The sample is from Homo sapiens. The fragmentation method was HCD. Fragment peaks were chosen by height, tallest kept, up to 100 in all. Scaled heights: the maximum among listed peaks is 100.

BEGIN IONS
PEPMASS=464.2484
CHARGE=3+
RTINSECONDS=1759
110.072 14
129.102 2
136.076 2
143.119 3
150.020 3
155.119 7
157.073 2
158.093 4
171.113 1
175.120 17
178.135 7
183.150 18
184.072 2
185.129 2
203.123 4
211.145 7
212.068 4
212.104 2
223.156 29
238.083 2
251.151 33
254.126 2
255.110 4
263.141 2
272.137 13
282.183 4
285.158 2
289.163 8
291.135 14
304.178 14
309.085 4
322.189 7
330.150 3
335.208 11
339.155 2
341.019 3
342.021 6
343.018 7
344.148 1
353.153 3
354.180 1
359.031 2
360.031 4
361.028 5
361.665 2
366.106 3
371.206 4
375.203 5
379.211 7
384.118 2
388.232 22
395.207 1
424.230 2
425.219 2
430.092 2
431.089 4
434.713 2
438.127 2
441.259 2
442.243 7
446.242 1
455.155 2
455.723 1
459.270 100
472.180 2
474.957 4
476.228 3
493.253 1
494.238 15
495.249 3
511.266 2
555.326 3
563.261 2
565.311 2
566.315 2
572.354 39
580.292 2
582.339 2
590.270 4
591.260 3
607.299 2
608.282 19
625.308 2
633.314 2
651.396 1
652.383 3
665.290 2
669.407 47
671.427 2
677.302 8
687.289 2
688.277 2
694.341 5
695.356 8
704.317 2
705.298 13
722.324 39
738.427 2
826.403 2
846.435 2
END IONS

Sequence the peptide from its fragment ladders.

Precursor m/z 464.2484, charge 3+, neutral mass 1389.723 Da.

For the y series, read from the C-terminus and start from water plus a proton (19.018):
y1 175.120: +156.102 = R
y2 289.163: +114.043 = N
y3 388.232: +99.069 = V
y4 459.270: +71.038 = A
y5 572.354: +113.084 = L/I
y6 669.407: +97.053 = P
From the last y ion to the intact peptide (MH+): 721.32 = a gap, not read here

b series, read from the N-terminus, beginning at a proton (1.007):
b2 251.151: +250.144 = a gap consistent with H + L/I
b3 322.189: +71.038 = A
b4 379.211: +57.022 = G
b5 494.238: +115.027 = D
b6 608.282: +114.044 = N
b7 722.324: +114.042 = N

Combined: <250.144>AGDNNPLAVNR. These steps give only the mass of each gap. L is written for L/I.

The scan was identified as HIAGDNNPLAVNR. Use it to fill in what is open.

HI weighs 250.143, for the gap of 250.144.
Its calculated mass is 1389.711 Da, and the precursor gives 1389.723.

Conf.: 99%
Ion assignments: H immonium at 110.07, AV-CO internal at 143.12, y_1-NH3 at 158.09, AV internal at 171.11, y_1 at 175.12, PL-CO internal at 183.15, IA internal at 185.13, PL internal at 211.15, NP internal at 212.10, a_2 at 223.16, b_2 at 251.15, y_2-NH3 at 272.14, PLA internal at 282.18, AVN internal at 285.16, y_2 at 289.16, b_3-H2O at 304.18, b_3 at 322.19, y_6(2+) at 335.21, b_7-NH3(2+) at 353.15, b_7(2+) at 361.67, y_3-NH3 at 371.21, b_4 at 379.21, y_3 at 388.23, y_4-H2O at 441.26, y_4-NH3 at 442.24, y_4 at 459.27, b_5-H2O at 476.23, b_10-H2O(2+) at 493.25, b_5 at 494.24, y_5-NH3 at 555.33, y_5 at 572.35, b_6-H2O at 590.27, b_6-NH3 at 591.26, b_6 at 608.28, y_6-NH3 at 652.38, y_6 at 669.41, b_7-H2O at 704.32, b_7-NH3 at 705.30, b_7 at 722.32